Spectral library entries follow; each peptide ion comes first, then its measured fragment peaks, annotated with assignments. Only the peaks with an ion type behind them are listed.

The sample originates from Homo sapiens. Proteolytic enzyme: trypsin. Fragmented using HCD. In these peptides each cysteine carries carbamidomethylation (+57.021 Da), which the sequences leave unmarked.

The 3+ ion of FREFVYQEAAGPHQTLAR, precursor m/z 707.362
110.072 31 H immonium
120.081 41 F immonium
136.076 65 Y immonium
175.119 58 y1
363.207 38 y6^2+
411.733 63 y7^2+
440.244 75 y8^2+
460.289 28 y4
475.762 45 y9^2+
511.283 45 y10^2+
550.266 42 b8^2+
588.348 59 y5
679.357 64 b5
701.354 29 prec-H2O^3+
701.688 47 prec-NH3^3+
702.021 66 prec-NH3^3+ isotope
725.407 26 y6
822.460 57 y7
842.420 56 b6
879.481 100 y8
950.518 73 y9
970.480 37 b7
1021.556 38 y10
1099.519 38 b8
1170.566 25 b9
1241.594 27 b10
1298.620 40 b11
Chance of being right: 0.99

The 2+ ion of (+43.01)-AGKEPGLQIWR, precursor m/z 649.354
101.072 3 Q immonium
159.092 4 W immonium
175.119 11 y1
186.124 22 int. GK
297.156 4 int. GKE-H2O
300.168 4 b3
315.165 4 int. GKE
411.198 5 b4-H2O
412.181 7 b4-NH3
429.209 9 b4
435.254 5 y7^2+
602.344 4 y4
772.448 5 y6
869.498 100 y7
980.533 4 y8-H2O
998.541 22 y8
Chance of being right: 0.99

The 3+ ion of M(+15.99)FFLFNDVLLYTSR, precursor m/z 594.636
120.081 100 F immonium
136.076 32 Y immonium
158.093 12 y1-NH3
175.119 36 y1
189.087 6 int. TS
199.180 50 int. LL-CO
227.175 24 int. LL
230.077 10 int. ND
245.125 11 y2-NH3
261.160 11 int. FL
262.151 10 y2
267.116 13 a2
295.112 33 b2
363.200 14 y3
442.179 56 b3
526.261 61 y4
555.264 15 b4
639.346 54 y5
702.333 6 b5
752.432 57 y6
Chance of being right: 0.99